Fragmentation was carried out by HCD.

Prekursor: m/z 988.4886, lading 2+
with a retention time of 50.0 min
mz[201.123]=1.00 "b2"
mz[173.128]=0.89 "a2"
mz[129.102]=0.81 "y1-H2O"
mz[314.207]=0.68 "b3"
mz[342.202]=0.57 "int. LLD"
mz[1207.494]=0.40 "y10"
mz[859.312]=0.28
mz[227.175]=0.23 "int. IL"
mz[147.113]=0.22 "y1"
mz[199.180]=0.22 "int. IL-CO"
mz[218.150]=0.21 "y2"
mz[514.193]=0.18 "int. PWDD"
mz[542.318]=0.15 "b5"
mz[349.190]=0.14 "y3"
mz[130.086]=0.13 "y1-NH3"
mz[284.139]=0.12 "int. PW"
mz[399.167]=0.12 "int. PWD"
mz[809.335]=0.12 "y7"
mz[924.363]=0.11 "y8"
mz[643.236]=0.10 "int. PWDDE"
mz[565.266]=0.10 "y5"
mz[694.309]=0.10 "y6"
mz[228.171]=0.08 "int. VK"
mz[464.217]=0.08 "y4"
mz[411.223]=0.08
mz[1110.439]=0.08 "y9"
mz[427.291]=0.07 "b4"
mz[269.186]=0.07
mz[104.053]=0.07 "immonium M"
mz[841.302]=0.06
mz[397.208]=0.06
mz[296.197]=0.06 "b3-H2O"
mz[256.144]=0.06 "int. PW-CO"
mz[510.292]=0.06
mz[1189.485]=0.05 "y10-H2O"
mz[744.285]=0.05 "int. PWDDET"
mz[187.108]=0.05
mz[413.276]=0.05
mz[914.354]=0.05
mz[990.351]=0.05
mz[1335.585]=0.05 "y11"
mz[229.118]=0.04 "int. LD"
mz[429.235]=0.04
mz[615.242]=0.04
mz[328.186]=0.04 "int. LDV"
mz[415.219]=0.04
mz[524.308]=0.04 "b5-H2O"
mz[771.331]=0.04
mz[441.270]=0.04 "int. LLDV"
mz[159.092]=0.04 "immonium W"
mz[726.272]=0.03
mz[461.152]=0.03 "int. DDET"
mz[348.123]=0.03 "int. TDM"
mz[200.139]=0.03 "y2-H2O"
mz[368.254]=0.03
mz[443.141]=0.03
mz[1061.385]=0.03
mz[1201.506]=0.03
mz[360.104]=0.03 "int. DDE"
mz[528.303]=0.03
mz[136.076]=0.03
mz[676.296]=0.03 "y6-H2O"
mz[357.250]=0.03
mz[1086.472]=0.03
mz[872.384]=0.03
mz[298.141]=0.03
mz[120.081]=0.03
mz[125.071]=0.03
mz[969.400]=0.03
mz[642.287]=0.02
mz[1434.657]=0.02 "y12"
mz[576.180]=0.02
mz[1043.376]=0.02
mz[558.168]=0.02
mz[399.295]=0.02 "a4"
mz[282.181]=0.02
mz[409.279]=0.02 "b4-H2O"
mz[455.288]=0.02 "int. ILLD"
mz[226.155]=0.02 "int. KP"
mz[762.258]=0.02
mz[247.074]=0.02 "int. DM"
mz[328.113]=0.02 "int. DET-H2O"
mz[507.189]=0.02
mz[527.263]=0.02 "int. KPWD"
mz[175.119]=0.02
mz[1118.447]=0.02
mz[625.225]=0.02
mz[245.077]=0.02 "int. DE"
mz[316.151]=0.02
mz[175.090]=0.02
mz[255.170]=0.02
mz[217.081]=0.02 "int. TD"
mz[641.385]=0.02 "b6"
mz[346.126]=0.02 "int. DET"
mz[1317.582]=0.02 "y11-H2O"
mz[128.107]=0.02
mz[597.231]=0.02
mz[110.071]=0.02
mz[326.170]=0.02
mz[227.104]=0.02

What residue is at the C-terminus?
Lysine, K.

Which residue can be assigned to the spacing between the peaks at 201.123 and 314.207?
The spacing of 113.084 matches leucine or isoleucine (L/I), whose residue mass is 113.084.

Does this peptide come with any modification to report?
No, none to report.

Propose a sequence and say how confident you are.
SILLDVKPWDDETDMAK, probability 99%

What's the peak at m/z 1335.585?
m/z 1335.585 is labelled y11, which refers to the last 11 residues (KPWDDETDMAK), charge 1+.

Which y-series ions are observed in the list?
y1, y2, y3, y4, y5, y6, y7, y8, y9, y10, y11 and y12.

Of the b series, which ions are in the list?
b2, b3, b4, b5 and b6.